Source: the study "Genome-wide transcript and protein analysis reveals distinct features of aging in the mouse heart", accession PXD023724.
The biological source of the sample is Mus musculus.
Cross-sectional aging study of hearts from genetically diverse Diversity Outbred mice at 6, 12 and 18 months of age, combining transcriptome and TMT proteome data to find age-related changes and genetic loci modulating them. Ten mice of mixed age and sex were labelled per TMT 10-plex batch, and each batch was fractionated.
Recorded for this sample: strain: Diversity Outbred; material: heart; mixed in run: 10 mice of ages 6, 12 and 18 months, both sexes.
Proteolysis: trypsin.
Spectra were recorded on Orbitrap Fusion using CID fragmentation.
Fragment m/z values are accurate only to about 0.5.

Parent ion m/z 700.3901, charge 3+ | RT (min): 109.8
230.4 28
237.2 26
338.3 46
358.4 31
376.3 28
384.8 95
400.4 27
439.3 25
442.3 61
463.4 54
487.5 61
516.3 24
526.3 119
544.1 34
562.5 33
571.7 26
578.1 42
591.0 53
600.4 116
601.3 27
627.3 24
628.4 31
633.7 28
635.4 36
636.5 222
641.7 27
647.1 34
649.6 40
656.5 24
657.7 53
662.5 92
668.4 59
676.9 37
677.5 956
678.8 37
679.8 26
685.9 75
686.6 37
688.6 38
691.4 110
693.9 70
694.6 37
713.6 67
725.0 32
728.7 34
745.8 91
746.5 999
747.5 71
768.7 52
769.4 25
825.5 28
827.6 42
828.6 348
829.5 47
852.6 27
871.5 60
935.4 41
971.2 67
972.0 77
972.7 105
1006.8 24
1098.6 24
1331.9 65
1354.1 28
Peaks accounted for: {"y1-H2O": 358.4, "y1": 376.3, "y6(2+)": 442.3, "y2": 463.4, "b3": 487.5, "y3": 562.5, "b4": 600.4, "b4 M+1": 601.3, "y10(2+)": 636.5, "y4": 649.6, "b11(2+)": 677.5, "y11(2+)": 693.9, "b5": 713.6, "y5": 746.5, "y5 M+1": 747.5, "b6": 828.6, "b6 M+1": 829.5}
First choice: [TMT6plex]-GSLLIDSSTIDPSVSK[TMT6plex], carrying a sodium ion in place of a proton (+21.982 Da) at an undetermined site, probability 0.90